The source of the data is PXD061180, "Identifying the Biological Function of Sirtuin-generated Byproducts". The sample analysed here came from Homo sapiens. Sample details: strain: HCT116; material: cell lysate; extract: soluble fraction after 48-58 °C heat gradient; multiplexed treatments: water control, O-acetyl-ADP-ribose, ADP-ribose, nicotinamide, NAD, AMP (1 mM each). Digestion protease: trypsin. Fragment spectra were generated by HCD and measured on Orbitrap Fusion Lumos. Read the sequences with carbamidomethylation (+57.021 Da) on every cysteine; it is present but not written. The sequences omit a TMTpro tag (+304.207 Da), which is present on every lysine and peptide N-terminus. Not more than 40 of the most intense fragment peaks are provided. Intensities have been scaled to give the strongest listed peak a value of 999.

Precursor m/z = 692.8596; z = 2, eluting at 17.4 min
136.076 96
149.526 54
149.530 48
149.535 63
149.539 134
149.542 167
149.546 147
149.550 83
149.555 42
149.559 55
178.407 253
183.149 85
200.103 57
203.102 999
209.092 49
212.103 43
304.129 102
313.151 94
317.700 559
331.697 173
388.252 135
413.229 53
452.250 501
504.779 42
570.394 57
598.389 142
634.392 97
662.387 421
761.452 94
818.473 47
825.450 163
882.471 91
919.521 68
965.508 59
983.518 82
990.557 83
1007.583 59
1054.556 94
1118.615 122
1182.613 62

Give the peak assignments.
136.076 imm. Y; 200.103 AQ internal; 203.102 y2; 313.151 y3-18; 452.250 b1; 598.389 b3-64; 634.392 a3; 662.387 b3; 761.452 b4-64; 818.473 b5-64; 825.450 b4; 882.471 b5; 919.521 b6-64; 965.508 b6-18; 983.518 b6; 990.557 b7-64; 1054.556 b7; 1118.615 b8-64; 1182.613 b8

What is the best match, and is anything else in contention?
M[Oxidation]PIYGTAQPS, high

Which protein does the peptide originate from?
Paladin (PALD1, Q9ULE6), residues 512 to 521.

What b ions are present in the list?
b1, b3, b4, b5, b6, b7 and b8.

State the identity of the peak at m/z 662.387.
m/z 662.387 is b3: the first 3 residues (MPI), charge 1+.

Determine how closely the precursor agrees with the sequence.
The error is +1.3 ppm relative to the theoretical m/z of 692.8587.